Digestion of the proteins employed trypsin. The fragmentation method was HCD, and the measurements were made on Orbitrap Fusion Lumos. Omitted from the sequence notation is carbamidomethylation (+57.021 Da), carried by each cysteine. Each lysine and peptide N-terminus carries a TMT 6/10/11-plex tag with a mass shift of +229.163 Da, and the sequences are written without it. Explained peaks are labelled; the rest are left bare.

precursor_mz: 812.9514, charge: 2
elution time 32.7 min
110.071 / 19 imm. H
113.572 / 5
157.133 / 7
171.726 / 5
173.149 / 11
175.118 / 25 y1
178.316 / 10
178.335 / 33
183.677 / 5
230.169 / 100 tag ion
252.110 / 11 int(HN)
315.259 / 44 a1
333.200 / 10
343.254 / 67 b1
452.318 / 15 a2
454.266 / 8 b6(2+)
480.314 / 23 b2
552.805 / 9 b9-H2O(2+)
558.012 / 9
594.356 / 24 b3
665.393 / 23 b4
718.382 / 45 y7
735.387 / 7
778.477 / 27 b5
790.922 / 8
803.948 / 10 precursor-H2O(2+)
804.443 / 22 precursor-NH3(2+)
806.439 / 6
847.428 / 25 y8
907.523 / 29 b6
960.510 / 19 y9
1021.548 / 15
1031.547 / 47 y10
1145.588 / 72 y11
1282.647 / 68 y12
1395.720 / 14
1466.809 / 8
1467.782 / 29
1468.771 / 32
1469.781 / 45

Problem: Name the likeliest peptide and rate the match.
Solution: LHNAIEGGTQLSR
P(correct): 0.99

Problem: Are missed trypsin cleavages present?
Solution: No, none.